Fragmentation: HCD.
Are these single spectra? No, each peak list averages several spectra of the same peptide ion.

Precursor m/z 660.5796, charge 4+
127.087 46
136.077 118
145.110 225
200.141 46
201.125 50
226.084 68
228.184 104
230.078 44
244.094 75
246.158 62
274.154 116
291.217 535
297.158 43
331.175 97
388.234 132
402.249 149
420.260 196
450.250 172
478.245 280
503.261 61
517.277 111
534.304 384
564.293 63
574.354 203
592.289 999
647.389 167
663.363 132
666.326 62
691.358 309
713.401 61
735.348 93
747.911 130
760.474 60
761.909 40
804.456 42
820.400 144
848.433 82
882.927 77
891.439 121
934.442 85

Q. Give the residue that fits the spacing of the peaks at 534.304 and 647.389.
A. The observed gap, 113.085, agrees with the residue mass of leucine or isoleucine (L/I), 113.084.

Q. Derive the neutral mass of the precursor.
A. 2638.289 Da; that is (m/z − 1.00728) times 4.

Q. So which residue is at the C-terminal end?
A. Residue: lysine (K).

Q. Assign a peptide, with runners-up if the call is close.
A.
1. [+144.1021]-EGFNVENLS[+79.9663]YDK[+144.1021]DILNEK[+144.1021] (confidence 99%)

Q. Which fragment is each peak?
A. 592.289 b4 | 291.217 y1 | 534.304 y3 | 691.358 b5 | 478.245 b3 | 145.110 whole tag | 574.354 y7++ | 420.260 y2 | 450.250 a3 | 647.389 y4 | 402.249 y2-H2O | 820.400 b6 | 663.363 a5 | 388.234 int DK[+144.1021] | 747.911 y10-H3PO4++ | 891.439 b13-H3PO4++ | 136.077 Y immonium | 274.154 b1 | 517.277 y3-NH3 | 331.175 b2 | 934.442 b7 | 244.094 int EN | 226.084 int EN-H2O | 564.293 a4 | 666.326 int YDK[+144.1021]D | 246.158 a1 | 503.261 int DK[+144.1021]D | 713.401 y9++ | 760.474 y5 | 804.456 y11-H3PO4++